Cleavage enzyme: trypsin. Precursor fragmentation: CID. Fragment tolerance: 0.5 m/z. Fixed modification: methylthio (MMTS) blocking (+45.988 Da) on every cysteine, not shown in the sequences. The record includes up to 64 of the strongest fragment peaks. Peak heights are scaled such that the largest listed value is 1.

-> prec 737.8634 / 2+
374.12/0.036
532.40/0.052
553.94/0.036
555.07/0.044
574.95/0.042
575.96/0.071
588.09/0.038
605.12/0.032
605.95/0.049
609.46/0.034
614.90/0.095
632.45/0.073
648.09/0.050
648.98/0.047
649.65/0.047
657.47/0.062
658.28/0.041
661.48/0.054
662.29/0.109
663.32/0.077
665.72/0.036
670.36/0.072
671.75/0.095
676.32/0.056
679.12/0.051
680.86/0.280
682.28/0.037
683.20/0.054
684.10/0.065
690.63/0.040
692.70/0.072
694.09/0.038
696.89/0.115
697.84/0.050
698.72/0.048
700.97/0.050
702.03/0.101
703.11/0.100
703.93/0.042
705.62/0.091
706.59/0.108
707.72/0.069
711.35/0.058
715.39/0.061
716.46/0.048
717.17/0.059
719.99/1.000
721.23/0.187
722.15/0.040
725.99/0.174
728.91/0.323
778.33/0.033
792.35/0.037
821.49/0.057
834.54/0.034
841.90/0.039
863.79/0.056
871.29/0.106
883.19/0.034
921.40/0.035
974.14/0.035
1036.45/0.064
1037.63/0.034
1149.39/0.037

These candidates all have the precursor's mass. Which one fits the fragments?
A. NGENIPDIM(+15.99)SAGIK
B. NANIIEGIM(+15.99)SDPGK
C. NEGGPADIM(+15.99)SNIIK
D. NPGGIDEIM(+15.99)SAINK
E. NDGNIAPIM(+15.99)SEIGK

D, sequence NPGGIDEIM(+15.99)SAINK.

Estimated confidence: secure, 99%
Fragment annotation:
y3: 374.12
y5: 532.40
y6-NH3: 662.29
y13-H2O++: 671.75
y13++: 680.86
b7: 683.20
p-H2O++: 728.91
b8-H2O: 778.33
y7: 792.35
y8: 921.40
y9: 1036.45
y9 M+1: 1037.63